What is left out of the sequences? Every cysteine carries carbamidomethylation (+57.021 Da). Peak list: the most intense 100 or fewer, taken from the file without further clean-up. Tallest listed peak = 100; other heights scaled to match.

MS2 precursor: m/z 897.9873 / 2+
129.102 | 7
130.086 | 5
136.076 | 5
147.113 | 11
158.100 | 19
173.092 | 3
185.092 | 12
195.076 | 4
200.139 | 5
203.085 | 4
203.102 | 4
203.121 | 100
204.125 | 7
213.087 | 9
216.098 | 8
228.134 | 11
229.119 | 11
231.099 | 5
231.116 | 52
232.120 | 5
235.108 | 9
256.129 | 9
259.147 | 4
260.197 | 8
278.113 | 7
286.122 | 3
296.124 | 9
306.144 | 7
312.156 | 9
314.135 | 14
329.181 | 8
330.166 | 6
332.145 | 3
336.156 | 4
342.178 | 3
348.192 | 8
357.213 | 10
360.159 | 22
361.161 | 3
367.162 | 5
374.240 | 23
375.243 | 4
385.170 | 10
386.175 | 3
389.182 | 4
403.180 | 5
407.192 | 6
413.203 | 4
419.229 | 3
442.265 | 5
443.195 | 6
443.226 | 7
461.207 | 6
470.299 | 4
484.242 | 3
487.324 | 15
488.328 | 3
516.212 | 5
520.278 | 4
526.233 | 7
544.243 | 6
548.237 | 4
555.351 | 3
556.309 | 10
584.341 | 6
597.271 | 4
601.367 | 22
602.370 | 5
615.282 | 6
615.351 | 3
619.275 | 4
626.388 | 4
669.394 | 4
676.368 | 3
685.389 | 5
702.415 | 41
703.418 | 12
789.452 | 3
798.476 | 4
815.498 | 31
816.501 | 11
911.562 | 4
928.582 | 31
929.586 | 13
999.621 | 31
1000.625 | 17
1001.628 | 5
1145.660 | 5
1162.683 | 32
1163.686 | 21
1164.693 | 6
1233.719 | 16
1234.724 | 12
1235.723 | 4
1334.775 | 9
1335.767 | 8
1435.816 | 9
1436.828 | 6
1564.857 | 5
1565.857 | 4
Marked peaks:
| m/z | ion |
|---|---|
| 147.113 | y_1+ +K |
| 260.197 | y_2+ +L |
| 374.240 | y_3+ +N |
| 487.324 | y_4+ +L |
| 601.367 | y_5+ +N |
| 702.415 | y_6+ +T |
| 815.498 | y_7+ +L |
| 928.582 | y_8+ +L |
| 999.621 | y_9+ +A |
| 1162.683 | y_10+ +Y |
| 1233.719 | y_11+ +A |
| 1334.775 | y_12+ +T |
| 1435.816 | y_13+ +T |
| 1564.857 | y_14+ +E |
| 231.116 | b_2+ +MV |
| 360.159 | b_3+ +E |
| 461.207 | b_4+ +T |
| 129.102 | y_1-H2O+ |
| 130.086 | y_1-NH3+ |
| 357.213 | y_3-NH3+ |
| 470.299 | y_4-NH3+ |
| 584.341 | y_5-NH3+ |
| 685.389 | y_6-NH3+ |
| 798.476 | y_7-NH3+ |
| 911.562 | y_8-NH3+ |
| 1145.660 | y_10-NH3+ |
| 443.195 | b_4-H2O+ |
| 544.243 | b_5-H2O+ |
| 615.282 | b_6-H2O+ |
| 203.121 | a_2+ |
| 173.092 | TA internal |
| 185.092 | TT-H2O internal |
| 200.139 | NL-CO internal |
| 203.102 | TT internal |
| 213.087 | ET-H2O internal |
| 216.098 | TN internal |
| 228.134 | NL internal |
| 229.119 | VE internal |
| 231.099 | ET internal |
| 235.108 | AY internal |
| 306.144 | AYA internal |
| 312.156 | VET-H2O internal |
| 314.135 | ETT-H2O internal |
| 329.181 | LTN internal |
| 330.166 | VET internal |
| 332.145 | ETT internal |
| 336.156 | TAY internal |
| 342.178 | NLN internal |
| 348.192 | YAL internal |
| 403.180 | ETTA internal |
| 407.192 | TAYA internal |
| 419.229 | AYAL internal |
| 442.265 | LLTN internal |
| 443.226 | TNLN internal |
| 136.076 | immonium Y |
| 204.125 | a_2+ iso1 |
| 232.120 | b_2+ iso1 |
| 361.161 | b_3+ iso1 |
| 375.243 | y_3+ iso1 |
| 488.328 | y_4+ iso1 |
| 602.370 | y_5+ iso1 |
| 703.418 | y_6+ iso1 |
| 816.501 | y_7+ iso1 |
| 929.586 | y_8+ iso1 |
| 1000.625 | y_9+ iso1 |
| 1001.628 | y_9+ iso2 |
| 1163.686 | y_10+ iso1 |
| 1164.693 | y_10+ iso2 |
| 1234.724 | y_11+ iso1 |
| 1235.723 | y_11+ iso2 |
| 1436.828 | y_13+ iso1 |
| 1565.857 | y_14+ iso1 |
Proposed sequence: MVETTAYALLTNLNLK (almost certain, 99%)
Precursor mass error: +0.2 ppm
Measured neutral mass: 1793.960 Da

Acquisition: Peptides were generated by digestion with trypsin. Source instrument: Q Exactive.